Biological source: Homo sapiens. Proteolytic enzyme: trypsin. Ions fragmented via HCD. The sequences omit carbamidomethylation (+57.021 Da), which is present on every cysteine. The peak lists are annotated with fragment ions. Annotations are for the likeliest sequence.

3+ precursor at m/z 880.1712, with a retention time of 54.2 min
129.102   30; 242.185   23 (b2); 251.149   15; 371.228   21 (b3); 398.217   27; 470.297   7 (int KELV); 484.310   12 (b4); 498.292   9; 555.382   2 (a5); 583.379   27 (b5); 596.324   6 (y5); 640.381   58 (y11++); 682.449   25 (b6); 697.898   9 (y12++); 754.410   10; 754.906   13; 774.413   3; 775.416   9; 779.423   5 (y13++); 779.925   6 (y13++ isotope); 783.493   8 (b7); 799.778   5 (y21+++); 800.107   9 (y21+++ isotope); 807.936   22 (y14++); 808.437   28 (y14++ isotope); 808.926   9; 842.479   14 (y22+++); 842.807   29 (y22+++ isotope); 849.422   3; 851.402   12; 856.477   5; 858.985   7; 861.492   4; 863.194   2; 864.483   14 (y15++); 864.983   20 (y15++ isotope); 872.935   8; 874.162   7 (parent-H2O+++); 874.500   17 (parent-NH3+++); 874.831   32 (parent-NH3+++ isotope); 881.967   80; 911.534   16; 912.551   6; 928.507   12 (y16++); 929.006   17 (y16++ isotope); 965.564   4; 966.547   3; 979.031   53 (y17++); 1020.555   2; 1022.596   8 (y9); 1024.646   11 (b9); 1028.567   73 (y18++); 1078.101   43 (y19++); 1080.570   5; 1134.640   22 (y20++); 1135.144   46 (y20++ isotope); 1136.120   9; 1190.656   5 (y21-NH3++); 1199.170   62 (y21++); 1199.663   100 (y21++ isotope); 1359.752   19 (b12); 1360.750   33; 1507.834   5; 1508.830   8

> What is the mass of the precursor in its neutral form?
With 1.00728 as the proton mass, (m/z − 1.00728) × 3 = 2637.492 Da.

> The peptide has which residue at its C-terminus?
R, that is, arginine.

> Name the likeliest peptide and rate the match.
IKELVVTQLGYDTRVTILGHVQR (confidence 0.99)